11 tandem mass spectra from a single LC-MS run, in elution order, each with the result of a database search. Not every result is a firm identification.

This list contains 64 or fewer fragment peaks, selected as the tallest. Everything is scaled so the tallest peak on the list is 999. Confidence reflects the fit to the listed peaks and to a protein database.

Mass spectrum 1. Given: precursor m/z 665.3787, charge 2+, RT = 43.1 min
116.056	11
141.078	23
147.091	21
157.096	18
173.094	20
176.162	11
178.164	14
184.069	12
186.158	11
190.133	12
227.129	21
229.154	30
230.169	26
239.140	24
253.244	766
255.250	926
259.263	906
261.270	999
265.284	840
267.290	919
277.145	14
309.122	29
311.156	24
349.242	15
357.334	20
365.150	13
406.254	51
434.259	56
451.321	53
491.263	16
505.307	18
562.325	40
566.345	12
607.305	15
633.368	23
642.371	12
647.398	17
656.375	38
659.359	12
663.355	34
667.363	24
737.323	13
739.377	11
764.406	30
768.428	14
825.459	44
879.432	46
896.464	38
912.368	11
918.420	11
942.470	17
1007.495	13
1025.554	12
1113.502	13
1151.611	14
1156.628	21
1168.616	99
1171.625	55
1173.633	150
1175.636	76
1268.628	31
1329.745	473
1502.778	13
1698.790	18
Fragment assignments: 406.254 is a1, 434.259 is b1, 451.321 is y1, 562.325 is b3, 566.345 is y2, 656.375 is prec-H2O++, 663.355 is b4, 764.406 is b5, 768.428 is y4, 825.459 is y5, 879.432 is b6, 1329.745 is prec
Plausible peptides:
1. [TMTpro]-EAGTTDK[TMTpro] (confidence 90%)

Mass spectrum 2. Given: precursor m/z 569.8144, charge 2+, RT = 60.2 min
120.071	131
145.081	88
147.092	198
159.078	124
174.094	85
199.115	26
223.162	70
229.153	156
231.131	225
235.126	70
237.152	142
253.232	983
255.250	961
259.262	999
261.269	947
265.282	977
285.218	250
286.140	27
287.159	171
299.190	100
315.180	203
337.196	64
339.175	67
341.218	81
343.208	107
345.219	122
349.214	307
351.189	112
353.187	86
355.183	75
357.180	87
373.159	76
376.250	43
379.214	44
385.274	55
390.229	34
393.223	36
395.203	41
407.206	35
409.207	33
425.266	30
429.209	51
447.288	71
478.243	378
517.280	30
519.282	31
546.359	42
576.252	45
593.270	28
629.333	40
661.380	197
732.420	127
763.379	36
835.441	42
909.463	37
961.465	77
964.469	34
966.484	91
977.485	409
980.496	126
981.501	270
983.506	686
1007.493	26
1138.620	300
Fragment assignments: 376.250 is b1, 407.206 is y3, 447.288 is b2, 478.243 is y4, 546.359 is b3, 593.270 is y5, 661.380 is b4, 732.420 is b5, 763.379 is y7, 1138.620 is prec
Plausible peptides:
1. [TMTpro]-AAVDAMTR (confidence 90%)

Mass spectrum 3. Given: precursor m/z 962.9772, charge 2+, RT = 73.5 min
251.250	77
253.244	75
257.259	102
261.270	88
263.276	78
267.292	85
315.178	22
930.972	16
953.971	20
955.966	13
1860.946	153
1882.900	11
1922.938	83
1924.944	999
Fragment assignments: 930.972 is prec-CH4SO++, 953.971 is prec-H2O++, 1924.944 is prec
Plausible peptides:
1. [TMTpro]-QLM[Oxidation]ESPANEMTPTR (confidence 35%)
2. [TMTpro]-QLMESPANEM[Oxidation]TPTR (confidence 25%)

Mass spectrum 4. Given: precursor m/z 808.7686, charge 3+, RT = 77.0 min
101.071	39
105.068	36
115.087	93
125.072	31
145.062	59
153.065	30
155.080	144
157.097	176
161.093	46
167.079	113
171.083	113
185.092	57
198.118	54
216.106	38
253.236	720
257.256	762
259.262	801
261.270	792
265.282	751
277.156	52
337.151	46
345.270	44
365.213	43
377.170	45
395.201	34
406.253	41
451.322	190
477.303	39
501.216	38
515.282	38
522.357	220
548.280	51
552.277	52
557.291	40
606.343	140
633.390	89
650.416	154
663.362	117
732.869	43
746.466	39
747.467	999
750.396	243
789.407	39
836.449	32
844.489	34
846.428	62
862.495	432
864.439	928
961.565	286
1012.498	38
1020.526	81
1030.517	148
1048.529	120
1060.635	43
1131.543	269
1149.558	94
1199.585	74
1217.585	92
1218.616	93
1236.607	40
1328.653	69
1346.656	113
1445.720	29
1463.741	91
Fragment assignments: 101.071 is Imm-Q, 145.062 is internal-GS, 155.080 is internal-GP, 157.097 is internal-PS-CO, 185.092 is internal-PS, 451.322 is y1, 477.303 is b2, 522.357 is y2, 606.343 is b3, 633.390 is y3-NH3, 650.416 is y3, 663.362 is b4, 747.467 is y4, 750.396 is b5, 789.407 is b6-H2O, 836.449 is a7, 844.489 is y5-H2O, 846.428 is b7-H2O, 862.495 is y5, 864.439 is b7, 961.565 is y6, 1020.526 is a9, 1030.517 is b9-H2O, 1048.529 is b9, 1060.635 is y7, 1149.558 is b10, 1236.607 is b11, 1346.656 is b12-H2O, 1445.720 is b13-H2O, 1463.741 is b13
Plausible peptides:
1. [TMTpro]-TAEGSGGPSTSQVVDPQAK[TMTpro] (confidence 99%)

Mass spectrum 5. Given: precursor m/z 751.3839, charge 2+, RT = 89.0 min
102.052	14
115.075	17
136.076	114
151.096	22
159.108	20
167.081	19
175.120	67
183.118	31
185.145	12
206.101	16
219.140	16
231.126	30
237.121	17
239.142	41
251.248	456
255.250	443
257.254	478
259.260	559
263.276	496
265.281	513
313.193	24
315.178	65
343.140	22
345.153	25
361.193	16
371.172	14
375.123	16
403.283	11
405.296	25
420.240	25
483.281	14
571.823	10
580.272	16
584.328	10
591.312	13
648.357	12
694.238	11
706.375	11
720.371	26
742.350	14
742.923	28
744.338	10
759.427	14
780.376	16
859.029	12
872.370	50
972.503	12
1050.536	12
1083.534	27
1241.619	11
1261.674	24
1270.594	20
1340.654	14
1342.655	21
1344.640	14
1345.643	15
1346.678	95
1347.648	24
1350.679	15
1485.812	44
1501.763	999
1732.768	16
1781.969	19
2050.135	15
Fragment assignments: 136.076 is Imm-Y, 175.120 is y1, 420.240 is b1, 580.272 is b2, 759.427 is y7, 872.370 is b4, 1501.763 is prec
Plausible peptides:
1. [TMTpro]-DC[Carbamidomethyl]YEVLGVSR (confidence 90%)

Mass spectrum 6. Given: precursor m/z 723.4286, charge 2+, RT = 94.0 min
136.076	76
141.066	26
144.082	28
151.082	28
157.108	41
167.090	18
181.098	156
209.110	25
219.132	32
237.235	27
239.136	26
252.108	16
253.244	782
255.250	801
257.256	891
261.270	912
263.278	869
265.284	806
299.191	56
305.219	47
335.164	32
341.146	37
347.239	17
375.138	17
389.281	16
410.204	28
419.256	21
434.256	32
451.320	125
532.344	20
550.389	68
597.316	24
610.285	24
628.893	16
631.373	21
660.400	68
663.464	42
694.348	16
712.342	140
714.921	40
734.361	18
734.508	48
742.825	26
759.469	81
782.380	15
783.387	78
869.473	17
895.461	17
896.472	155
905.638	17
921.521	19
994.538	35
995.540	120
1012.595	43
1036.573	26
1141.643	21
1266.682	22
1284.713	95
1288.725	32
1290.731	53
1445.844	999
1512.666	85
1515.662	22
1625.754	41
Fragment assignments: 136.076 is Imm-Y, 434.256 is b1, 451.320 is y1, 550.389 is y2, 597.316 is b2, 663.464 is y3, 694.348 is b3-H2O, 712.342 is b3, 714.921 is prec-NH3++, 734.508 is y4, 783.387 is b4, 896.472 is b5, 995.540 is b6, 1012.595 is y6, 1445.844 is prec
Plausible peptides:
1. [TMTpro]-EYDALVK[TMTpro] (confidence 90%)

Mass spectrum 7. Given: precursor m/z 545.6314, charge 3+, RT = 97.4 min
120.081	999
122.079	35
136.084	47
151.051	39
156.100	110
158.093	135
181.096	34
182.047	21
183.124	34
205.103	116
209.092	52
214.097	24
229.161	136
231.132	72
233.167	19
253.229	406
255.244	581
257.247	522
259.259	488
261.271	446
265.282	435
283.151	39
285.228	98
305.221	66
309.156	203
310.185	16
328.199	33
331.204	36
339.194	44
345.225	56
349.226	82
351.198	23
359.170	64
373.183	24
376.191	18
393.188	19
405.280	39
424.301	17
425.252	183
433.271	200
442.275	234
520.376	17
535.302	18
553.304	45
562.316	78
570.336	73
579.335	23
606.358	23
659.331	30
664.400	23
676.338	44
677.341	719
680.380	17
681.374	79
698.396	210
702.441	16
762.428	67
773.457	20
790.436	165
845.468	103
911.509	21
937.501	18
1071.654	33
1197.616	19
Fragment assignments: 120.081 is Imm-F, 158.093 is y1-NH3, 328.199 is y3-NH3, 345.225 is y3, 405.280 is a1, 425.252 is y4-NH3, 433.271 is b1, 442.275 is y4, 553.304 is y5-NH3, 562.316 is b2, 570.336 is y5, 659.331 is b3-H2O, 677.341 is b3, 681.374 is y6-NH3, 698.396 is y6, 762.428 is a4, 790.436 is b4, 845.468 is y7, 937.501 is b5
Plausible peptides:
1. [TMTpro]-QEDLFQQPGLR (confidence 99%)

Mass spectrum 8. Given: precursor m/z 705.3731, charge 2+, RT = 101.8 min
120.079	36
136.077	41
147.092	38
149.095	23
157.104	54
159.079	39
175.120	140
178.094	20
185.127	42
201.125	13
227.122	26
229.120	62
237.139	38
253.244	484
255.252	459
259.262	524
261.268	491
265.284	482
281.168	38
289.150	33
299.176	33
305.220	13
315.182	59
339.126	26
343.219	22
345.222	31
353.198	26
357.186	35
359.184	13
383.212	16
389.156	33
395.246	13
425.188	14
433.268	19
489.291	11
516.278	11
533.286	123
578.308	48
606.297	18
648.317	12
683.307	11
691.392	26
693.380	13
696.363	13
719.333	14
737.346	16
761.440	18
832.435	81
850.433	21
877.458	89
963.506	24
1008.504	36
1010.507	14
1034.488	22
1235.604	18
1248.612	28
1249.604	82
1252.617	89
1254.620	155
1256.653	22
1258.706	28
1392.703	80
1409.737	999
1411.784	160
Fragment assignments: 175.120 is y1, 533.286 is y4, 578.308 is b3, 648.317 is y5, 691.392 is b4, 696.363 is prec-H2O++, 832.435 is y7, 877.458 is b6, 1008.504 is b7, 1034.488 is y9, 1235.604 is b9, 1409.737 is prec
Plausible peptides:
1. [TMTpro]-ASDLADMINR (confidence 90%)

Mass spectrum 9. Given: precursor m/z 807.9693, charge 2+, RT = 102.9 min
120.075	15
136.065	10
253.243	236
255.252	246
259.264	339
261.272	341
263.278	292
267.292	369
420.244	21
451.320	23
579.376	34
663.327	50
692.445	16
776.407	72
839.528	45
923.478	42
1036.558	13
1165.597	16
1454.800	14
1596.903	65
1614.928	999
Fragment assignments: 420.244 is b1, 451.320 is y1, 579.376 is y2, 663.327 is b3, 776.407 is b4, 839.528 is y4, 923.478 is b5, 1036.558 is b6, 1614.928 is prec
Plausible peptides:
1. [TMTpro]-DQDIFIQK[TMTpro] (confidence 90%)

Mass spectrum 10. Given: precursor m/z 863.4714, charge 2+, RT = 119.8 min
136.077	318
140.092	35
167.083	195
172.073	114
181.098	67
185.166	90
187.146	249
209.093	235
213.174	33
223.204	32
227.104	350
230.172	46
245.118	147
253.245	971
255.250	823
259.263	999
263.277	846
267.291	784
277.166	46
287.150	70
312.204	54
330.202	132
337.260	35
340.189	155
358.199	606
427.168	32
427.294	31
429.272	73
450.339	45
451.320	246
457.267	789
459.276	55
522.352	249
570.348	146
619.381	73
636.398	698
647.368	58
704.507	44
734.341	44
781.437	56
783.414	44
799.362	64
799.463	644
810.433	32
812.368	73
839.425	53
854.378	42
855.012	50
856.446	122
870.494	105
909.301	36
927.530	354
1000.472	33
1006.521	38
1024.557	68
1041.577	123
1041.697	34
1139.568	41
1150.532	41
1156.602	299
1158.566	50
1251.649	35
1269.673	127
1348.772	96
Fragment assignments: 136.077 is Imm-Y, 172.073 is internal-NG, 227.104 is b2-H2O, 245.118 is b2, 330.202 is a3, 340.189 is b3-H2O, 358.199 is b3, 427.294 is internal-TLVL, 429.272 is a4, 451.320 is y1, 457.267 is b4, 522.352 is y2, 570.348 is b5, 619.381 is y3-NH3, 636.398 is y3, 783.414 is y12-NH3++, 799.463 is y4, 839.425 is b8-NH3, 856.446 is b8, 870.494 is y5, 927.530 is y6, 1024.557 is y7-NH3, 1041.577 is y7, 1139.568 is y8-NH3, 1156.602 is y8, 1251.649 is y9-H2O, 1269.673 is y9
Plausible peptides:
1. [Acetyl]-TTLVLDNGAYNAK[TMTpro] (confidence 99%)

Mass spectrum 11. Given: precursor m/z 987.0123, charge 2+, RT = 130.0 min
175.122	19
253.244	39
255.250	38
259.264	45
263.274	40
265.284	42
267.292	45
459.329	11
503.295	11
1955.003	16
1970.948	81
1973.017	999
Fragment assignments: 175.122 is y1, 503.295 is y4, 1973.017 is prec
Plausible peptides:
1. [TMTpro]-TVESEAASYLDQISR (confidence 60%)

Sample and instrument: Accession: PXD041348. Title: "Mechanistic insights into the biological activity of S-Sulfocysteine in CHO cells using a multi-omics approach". The sample originates from Cricetulus griseus. The sample: run type: fraction series; strain: CHO-K1 GS; material: cells; extract: tryptic peptides, high pH reversed-phase fraction; fraction: fraction 2. The peptides come from proteins digested with trypsin. Acquisition instrument: timsTOF Pro.